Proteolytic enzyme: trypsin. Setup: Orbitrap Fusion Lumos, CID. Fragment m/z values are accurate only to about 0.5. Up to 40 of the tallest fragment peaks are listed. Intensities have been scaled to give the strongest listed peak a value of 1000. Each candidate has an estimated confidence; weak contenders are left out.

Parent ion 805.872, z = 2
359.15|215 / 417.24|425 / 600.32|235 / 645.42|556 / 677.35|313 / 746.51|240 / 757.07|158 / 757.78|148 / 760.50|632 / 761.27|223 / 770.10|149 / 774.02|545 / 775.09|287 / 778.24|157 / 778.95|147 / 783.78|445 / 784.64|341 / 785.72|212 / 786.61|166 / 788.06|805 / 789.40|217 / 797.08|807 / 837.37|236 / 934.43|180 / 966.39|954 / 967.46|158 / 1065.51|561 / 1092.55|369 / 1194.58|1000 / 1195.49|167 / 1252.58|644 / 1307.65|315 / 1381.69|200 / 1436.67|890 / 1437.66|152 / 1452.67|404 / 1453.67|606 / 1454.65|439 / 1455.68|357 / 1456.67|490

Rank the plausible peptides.
[+229.1629]-EC[+57.0215]GTC[+57.0215]EVELER
Reliability: very strong

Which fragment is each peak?
b1	359.15
y3	417.24
y5	645.42
b4	677.35
p-H2O++	797.08
b5	837.37
y7	934.43
b6	966.39
b6 isotope	967.46
b7	1065.51
y9	1092.55
b8	1194.58
b8 isotope	1195.49
y10	1252.58
b9	1307.65
b10	1436.67
b10 isotope	1437.66

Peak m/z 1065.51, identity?
The ion b7 accounts for m/z 1065.51: the first 7 residues (ECGTCEV), charge 1+.

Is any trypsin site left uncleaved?
There are none.

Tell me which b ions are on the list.
b1, b4, b5, b6, b7, b8, b9 and b10.

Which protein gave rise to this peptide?
Uveal autoantigen with coiled-coil domains and ankyrin repeats (Uaca, Q8CGB3), residues 599 to 609.